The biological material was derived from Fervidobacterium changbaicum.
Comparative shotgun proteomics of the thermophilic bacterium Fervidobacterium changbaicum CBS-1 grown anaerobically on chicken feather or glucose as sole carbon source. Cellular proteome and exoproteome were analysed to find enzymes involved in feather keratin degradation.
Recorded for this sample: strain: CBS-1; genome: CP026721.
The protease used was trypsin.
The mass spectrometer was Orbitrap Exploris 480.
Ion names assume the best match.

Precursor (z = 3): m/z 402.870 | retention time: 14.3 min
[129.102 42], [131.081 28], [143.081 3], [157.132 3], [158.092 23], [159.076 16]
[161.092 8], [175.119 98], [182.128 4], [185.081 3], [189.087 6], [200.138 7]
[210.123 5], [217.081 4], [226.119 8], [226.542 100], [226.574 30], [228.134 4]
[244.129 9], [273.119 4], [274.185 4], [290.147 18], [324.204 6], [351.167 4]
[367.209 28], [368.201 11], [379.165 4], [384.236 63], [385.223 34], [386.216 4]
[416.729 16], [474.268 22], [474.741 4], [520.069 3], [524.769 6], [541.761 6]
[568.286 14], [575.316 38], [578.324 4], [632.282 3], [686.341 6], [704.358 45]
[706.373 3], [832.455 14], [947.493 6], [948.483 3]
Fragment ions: y1 +R = 175.119, y2 +D = 290.147, y4 +AL = 474.268, y5 +T = 575.316, y6 +E = 704.358, y7 +K = 832.455, y7++ = 416.729, y8 +D = 947.493, y9++ +T = 524.769, y10++ +S = 568.286, b2 +AS = 159.076, b6 = 632.282, y1-NH3 = 158.092, y2-NH3 = 273.119, y3-H2O = 385.223, y6-H2O = 686.341, a2 = 131.081, internal ST-CO = 161.092, internal ST = 189.087, internal TD = 217.081, internal DK = 244.129
ID: ASTDKETALDR
Probability: 0.99
Could also be: none found
Formula: C48H83N15O21
Monoisotopic mass: 1205.5888 Da
Matched intensity: 54%
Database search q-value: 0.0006
Neutral mass: 1205.588 Da